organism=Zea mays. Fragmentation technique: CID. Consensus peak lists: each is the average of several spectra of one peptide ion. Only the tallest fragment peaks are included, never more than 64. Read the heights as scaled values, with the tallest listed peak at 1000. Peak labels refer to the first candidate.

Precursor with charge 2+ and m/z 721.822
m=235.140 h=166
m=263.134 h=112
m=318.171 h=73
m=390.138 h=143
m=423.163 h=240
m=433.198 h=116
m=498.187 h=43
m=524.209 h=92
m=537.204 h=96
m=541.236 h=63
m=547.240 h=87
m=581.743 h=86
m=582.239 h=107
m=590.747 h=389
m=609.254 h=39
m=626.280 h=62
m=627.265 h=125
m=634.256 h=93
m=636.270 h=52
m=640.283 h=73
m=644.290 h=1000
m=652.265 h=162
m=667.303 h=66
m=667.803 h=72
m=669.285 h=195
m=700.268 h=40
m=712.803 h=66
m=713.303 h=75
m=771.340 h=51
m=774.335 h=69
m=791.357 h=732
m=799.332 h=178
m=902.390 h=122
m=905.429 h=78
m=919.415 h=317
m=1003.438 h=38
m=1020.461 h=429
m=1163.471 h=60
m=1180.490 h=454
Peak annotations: 318.171 -> y3, 433.198 -> y4, 547.240 -> y5, 644.290 -> y6, 791.357 -> y7, 919.415 -> y8, 1020.461 -> y9, 1180.490 -> y10, 590.747 -> y10++, 640.283 -> y11++, 263.134 -> b2, 423.163 -> b3, 524.209 -> b4, 652.265 -> b5, 799.332 -> b6, 626.280 -> y6-H2O, 627.265 -> y6-NH3, 774.335 -> y7-NH3, 902.390 -> y8-NH3, 1003.438 -> y9-NH3, 1163.471 -> y10-NH3, 581.743 -> y10-H2O++, 582.239 -> y10-NH3++, 634.256 -> b5-H2O, 235.140 -> a2, 771.340 -> a6, 712.803 -> p-H2O++, 713.303 -> p-NH3++, 390.138 -> internal C[+57.0215]TQ, 498.187 -> internal PNDGN, 537.204 -> internal C[+57.0215]TQF
What it could be:
1. YVC[+57.0215]TQFPNDGNK - 0.99
PTMs: carbamidomethylation on C3